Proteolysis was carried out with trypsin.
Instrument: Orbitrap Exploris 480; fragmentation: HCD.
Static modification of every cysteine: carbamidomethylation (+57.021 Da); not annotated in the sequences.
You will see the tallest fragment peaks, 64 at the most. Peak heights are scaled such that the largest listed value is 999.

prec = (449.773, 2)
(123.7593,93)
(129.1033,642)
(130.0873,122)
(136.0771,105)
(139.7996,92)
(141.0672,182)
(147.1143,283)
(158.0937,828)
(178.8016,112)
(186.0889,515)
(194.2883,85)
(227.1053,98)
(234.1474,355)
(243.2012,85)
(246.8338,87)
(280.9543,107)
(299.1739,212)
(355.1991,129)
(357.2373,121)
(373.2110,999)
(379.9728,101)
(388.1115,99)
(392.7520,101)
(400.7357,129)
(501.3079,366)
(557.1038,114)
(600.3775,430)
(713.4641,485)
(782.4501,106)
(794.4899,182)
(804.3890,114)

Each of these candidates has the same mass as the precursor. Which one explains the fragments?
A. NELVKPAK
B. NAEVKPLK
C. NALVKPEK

NALVKPEK, choice C. Matched fragment ions of the b and y series: 2 for A, 5 for B and 9 for C.

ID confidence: near certain
Labelled peaks:
| m/z | ion |
|---|---|
| 373.2110 | y3+ |
| 158.0937 | a2+ |
| 129.1033 | y1-H2O+ |
| 186.0889 | b2+ |
| 713.4641 | y6+ |
| 600.3775 | y5+ |
| 501.3079 | y4+ |
| 147.1143 | y1+ |
| 299.1739 | b3+ |
| 355.1991 | y3-H2O+ |
| 130.0873 | y1-NH3+ |
| 357.2373 | y6++ |
| 392.7520 | y7++ |
| 227.1053 | internal-PE |